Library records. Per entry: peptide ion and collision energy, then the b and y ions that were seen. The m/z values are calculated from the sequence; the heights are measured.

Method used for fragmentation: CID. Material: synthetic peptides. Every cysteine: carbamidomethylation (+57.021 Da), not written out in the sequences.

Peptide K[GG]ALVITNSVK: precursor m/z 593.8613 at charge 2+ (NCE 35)
246.18 : 10 y2
314.18 : 300 b2
333.21 : 30 y3
427.27 : 539 b3
427.76 : 70 b7^2
447.26 : 60 y4
526.33 : 440 b4
548.30 : 360 y5
639.42 : 200 b5
661.39 : 699 y6
740.47 : 40 b6
760.46 : 819 y7
854.51 : 20 b7
873.54 : 999 y8
941.54 : 20 b8
944.58 : 110 y9
1040.61 : 60 b9

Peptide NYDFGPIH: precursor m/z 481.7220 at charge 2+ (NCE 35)
278.11 : 440 b2
366.21 : 70 y3
393.14 : 150 b3
423.24 : 280 y4
424.70 : 110 y7^2
540.21 : 120 b4
570.30 : 300 y5
597.23 : 40 b5
685.33 : 999 y6
848.39 : 20 y7

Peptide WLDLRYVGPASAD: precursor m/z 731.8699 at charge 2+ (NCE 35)
292.11 : 20 y3
300.17 : 50 b2
415.20 : 60 b3
460.20 : 280 y5
468.23 : 10 y9^2
502.27 : 40 b8^2
517.23 : 739 y6
528.28 : 40 b4
550.80 : 20 b9^2
582.29 : 40 y11^2
586.32 : 120 b10^2
616.29 : 360 y7
629.83 : 400 b11^2
638.83 : 60 y12^2
665.35 : 879 b12^2
684.38 : 160 b5
779.36 : 90 y8
847.45 : 150 b6
935.46 : 100 y9
946.51 : 999 b7
1003.54 : 340 b8
1048.54 : 80 y10
1100.59 : 20 b9
1163.57 : 230 y11
1171.63 : 170 b10
1258.66 : 20 b11
1276.65 : 10 y12

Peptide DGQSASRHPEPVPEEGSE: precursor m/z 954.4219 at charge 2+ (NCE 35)
421.16 : 40 y4
533.24 : 20 b10^2
550.20 : 10 y5
581.77 : 20 b11^2
631.30 : 60 b12^2
647.25 : 999 y6
679.83 : 20 b13^2
702.32 : 170 b7
725.33 : 30 y13^2
744.35 : 120 b14^2
746.32 : 20 y7
760.85 : 30 y14^2
804.37 : 60 y15^2
808.87 : 210 b15^2
837.38 : 90 b16^2
839.38 : 579 b8
843.37 : 360 y8
868.40 : 20 y16^2
880.90 : 110 b17^2
896.91 : 949 y17^2
936.43 : 410 b9
972.42 : 20 y9
1065.47 : 480 b10
1069.47 : 460 y10
1162.52 : 20 b11
1206.53 : 100 y11
1261.59 : 999 b12
1358.64 : 10 b13
1362.63 : 40 y12
1449.66 : 80 y13
1487.69 : 10 b14
1520.70 : 20 y14
1607.73 : 20 y15

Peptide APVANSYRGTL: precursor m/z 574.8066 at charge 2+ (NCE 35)
169.10 : 80 b2
268.17 : 270 b3
339.20 : 180 b4
405.71 : 30 y7^2
430.22 : 60 b8^2
446.27 : 170 y4
453.25 : 130 b5
458.74 : 20 b9^2
490.76 : 120 y9^2
509.26 : 380 b10^2
539.29 : 999 y10^2
540.28 : 50 b6
609.34 : 320 y5
696.37 : 430 y6
703.34 : 20 b7
810.41 : 629 y7
859.44 : 70 b8
881.45 : 859 y8
916.46 : 20 b9
980.52 : 290 y9
1017.51 : 30 b10

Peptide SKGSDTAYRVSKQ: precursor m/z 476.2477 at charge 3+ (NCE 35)
147.08 : 30 y1
216.13 : 110 b2
275.17 : 20 y2
390.72 : 10 y6^2
405.69 : 10 b8^2
426.24 : 30 y7^2
461.27 : 60 y4
533.27 : 30 b10^2
534.28 : 40 y9^2
576.26 : 30 b6
577.79 : 120 y10^2
606.30 : 999 y11^2
617.37 : 20 y5
640.83 : 400 b12^2
647.30 : 20 b7
670.35 : 20 y12^2
780.44 : 30 y6
851.47 : 20 y7
1065.53 : 60 b10

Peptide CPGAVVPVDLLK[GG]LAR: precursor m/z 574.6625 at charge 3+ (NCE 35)
175.12 : 130 y1
246.16 : 370 y2
258.09 : 40 b2
301.19 : 90 y4^2
315.11 : 60 b3
357.73 : 270 y5^2
359.24 : 559 y3
386.15 : 80 b4
414.28 : 310 y6^2
471.79 : 110 y7^2
485.22 : 170 b5
521.32 : 80 y8^2
584.29 : 719 b6
601.38 : 999 y4
619.39 : 260 y10^2
668.92 : 110 y11^2
681.34 : 20 b7
682.37 : 60 b12^2
704.44 : 130 y12^2
714.46 : 470 y5
732.95 : 270 y13^2
738.92 : 30 b13^2
774.43 : 80 b14^2
780.41 : 230 b8
781.47 : 160 y14^2
827.55 : 110 y6
895.43 : 430 b9
942.57 : 290 y7
1008.52 : 270 b10
1041.64 : 30 y8
1121.60 : 200 b11
1138.69 : 110 y9